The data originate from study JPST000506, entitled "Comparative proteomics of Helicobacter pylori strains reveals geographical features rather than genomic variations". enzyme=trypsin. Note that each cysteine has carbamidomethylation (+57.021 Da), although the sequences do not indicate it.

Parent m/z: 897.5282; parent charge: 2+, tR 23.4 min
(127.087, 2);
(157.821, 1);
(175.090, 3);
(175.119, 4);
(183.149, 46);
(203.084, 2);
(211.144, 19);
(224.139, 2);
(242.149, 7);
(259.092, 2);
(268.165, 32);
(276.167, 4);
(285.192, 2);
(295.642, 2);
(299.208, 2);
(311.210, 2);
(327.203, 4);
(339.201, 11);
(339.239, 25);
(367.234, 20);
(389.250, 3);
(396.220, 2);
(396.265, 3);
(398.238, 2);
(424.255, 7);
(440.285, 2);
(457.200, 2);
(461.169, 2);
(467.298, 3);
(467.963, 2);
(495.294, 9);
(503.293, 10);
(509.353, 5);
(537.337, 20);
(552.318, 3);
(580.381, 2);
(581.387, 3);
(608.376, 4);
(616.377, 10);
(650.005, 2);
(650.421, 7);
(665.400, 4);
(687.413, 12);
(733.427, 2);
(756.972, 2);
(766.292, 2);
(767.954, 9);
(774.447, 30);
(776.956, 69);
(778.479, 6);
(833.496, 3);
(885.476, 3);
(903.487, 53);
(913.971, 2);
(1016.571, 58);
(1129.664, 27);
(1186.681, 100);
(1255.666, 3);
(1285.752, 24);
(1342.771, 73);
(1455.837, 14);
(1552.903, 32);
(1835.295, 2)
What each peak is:
* 1186.681 = y(11)
* 1342.771 = y(13)
* 776.956 = y(15)^2+
* 1016.571 = y(9)
* 903.487 = y(8)
* 183.149 = internal-IP-CO
* 1552.903 = y(15)
* 268.165 = internal-PIG
* 774.447 = y(7)
* 1129.664 = y(10)
* 1285.752 = y(12)
* 367.234 = internal-PIGV
* 537.337 = internal-PIGVGL
* 211.144 = internal-IP
* 1455.837 = y(14)
* 687.413 = y(6)
* 339.201 = b(4)
* 616.377 = y(5)
* 503.293 = y(4)
* 767.954 = y(15)-H2O^2+
* 424.255 = internal-PIGVG
* 242.149 = b(3)
* 778.479 = b(9)
* 175.119 = y(1)
* 327.203 = internal-IGVG
* 608.376 = b(7)
* 665.400 = b(8)
* 276.167 = y(2)
* 389.250 = y(3)
* 833.496 = y(16)^2+
* 885.476 = y(8)-H2O
* 580.381 = a(7)
* 224.139 = b(3)-H2O
* 311.210 = a(4)
First choice: GAIPIGVGLIESAINLTR (0.99)
Formula: C80H140N22O24 | Error: +0.4 ppm | Bond coverage: 16 of 17 | Neutral mass: 1793.042 Da